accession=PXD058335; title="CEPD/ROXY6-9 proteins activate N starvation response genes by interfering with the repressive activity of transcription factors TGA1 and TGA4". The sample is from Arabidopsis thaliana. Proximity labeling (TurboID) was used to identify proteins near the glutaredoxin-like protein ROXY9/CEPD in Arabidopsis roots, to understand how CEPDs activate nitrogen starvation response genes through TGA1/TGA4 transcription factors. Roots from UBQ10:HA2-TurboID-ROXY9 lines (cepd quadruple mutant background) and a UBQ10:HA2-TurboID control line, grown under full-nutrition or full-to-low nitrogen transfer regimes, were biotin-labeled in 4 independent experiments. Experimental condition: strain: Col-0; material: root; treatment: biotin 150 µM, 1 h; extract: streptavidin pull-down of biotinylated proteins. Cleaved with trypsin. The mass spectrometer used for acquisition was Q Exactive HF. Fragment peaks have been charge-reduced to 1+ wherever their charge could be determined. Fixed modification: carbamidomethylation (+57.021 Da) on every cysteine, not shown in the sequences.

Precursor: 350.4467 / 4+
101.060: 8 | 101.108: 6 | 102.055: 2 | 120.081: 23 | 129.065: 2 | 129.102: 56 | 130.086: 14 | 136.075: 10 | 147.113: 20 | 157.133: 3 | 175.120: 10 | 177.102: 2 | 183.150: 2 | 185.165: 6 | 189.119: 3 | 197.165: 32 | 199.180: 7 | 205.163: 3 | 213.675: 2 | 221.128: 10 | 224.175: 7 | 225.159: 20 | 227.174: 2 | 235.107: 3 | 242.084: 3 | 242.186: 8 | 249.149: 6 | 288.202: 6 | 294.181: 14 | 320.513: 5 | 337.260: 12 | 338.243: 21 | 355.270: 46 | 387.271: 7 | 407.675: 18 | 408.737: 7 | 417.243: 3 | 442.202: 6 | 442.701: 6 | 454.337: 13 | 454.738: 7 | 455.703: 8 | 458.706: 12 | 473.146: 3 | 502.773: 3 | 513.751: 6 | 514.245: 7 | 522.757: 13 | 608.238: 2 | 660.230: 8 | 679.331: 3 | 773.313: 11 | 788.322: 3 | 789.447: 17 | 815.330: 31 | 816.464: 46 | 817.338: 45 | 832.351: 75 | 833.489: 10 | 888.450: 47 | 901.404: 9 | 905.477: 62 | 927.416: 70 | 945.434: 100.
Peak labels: 101.108 -> a1, 120.081 -> imm. F, 129.102 -> y1-H2O, 130.086 -> y1-NH3, 147.113 -> y1, 199.180 -> internal LL-CO, 224.175 -> b2-H2O, 225.159 -> b2-NH3, 227.174 -> internal LL, 242.186 -> b2, 294.181 -> y2, 337.260 -> b3-H2O, 338.243 -> b3-NH3, 355.270 -> b3, 407.675 -> y7-H2O++, 454.337 -> b4, 502.773 -> b9++, 513.751 -> y9-H2O++, 514.245 -> y9-NH3++, 522.757 -> y9++, 815.330 -> y7-NH3, 832.351 -> y7, 888.450 -> b8-NH3, 905.477 -> b8, 927.416 -> y8-H2O, 945.434 -> y8
Match: KLLVIANDVTFK plus a calcium ion in place of two protons (+37.947 Da), site not determined
P(correct): 0.90
Other possibilities: none found